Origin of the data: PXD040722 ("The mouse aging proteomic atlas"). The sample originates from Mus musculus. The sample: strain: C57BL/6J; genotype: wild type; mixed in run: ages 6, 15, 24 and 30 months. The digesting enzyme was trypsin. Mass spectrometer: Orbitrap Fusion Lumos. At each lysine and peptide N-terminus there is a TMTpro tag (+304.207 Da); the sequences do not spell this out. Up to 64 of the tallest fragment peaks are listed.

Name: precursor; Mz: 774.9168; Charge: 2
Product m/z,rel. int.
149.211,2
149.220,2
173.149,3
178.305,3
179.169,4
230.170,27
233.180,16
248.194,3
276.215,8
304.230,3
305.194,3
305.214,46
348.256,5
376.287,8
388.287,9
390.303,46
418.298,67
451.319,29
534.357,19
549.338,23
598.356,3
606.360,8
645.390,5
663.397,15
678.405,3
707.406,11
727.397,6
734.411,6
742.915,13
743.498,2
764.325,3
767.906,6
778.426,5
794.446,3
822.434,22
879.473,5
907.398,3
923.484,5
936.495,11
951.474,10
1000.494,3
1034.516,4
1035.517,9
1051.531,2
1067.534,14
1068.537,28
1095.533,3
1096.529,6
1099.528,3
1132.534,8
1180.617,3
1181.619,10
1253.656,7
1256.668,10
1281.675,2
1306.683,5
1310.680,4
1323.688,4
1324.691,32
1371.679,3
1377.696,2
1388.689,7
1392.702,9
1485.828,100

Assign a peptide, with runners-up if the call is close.
IMGTDEM[Oxidation]K
Estimated confidence: near certain
Runners-up: none

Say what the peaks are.
305.214 -> whole tag | 390.303 -> a1 | 418.298 -> b1 | 451.319 -> y1 | 534.357 -> y2-CH4SO | 549.338 -> b2 | 598.356 -> y2 | 606.360 -> b3 | 663.397 -> y3-CH4SO | 707.406 -> b4 | 727.397 -> y3 | 742.915 -> p-CH4SO++ | 778.426 -> y4-CH4SO | 822.434 -> b5 | 879.473 -> y5-CH4SO | 923.484 -> a6 | 936.495 -> y6-CH4SO | 951.474 -> b6 | 1000.494 -> y6 | 1034.516 -> b7-CH4SO | 1067.534 -> y7-CH4SO

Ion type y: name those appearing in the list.
y1, y2, y3 and y6.